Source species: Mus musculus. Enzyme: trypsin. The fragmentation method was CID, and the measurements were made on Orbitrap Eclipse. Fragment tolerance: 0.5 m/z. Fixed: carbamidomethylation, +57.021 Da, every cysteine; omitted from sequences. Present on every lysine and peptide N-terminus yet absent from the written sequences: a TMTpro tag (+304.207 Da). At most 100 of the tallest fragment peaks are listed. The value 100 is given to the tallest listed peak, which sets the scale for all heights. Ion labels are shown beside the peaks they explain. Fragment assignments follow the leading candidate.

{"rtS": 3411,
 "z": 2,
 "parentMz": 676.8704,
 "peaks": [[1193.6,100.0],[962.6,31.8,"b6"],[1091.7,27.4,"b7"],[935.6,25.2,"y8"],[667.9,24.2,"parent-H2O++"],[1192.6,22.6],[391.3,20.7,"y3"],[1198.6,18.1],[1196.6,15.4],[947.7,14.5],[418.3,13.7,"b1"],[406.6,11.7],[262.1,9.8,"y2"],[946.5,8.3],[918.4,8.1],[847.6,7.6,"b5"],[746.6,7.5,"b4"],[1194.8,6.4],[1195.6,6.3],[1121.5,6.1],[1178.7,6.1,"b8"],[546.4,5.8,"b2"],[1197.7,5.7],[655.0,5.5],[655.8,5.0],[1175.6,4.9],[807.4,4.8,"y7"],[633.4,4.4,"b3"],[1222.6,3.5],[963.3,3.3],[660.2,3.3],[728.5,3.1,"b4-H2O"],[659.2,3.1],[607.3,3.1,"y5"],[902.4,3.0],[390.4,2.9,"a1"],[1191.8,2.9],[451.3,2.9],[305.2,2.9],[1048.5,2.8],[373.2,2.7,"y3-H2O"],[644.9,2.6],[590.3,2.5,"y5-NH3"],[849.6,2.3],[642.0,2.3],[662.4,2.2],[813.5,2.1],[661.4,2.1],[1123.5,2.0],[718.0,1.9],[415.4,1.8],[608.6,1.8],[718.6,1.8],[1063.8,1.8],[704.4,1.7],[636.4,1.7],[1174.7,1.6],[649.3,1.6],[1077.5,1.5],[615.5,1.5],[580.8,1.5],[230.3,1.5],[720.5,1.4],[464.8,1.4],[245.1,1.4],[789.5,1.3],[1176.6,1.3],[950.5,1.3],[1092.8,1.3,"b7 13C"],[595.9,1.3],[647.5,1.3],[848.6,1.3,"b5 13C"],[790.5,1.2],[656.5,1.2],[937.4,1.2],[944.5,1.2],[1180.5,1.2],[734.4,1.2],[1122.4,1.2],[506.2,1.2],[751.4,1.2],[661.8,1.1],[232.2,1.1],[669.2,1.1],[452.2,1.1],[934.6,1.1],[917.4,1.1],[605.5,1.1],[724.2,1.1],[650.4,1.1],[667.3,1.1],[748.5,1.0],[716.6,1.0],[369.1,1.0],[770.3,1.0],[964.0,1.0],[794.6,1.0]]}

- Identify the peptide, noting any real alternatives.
  IQSITDESR, confident, 99%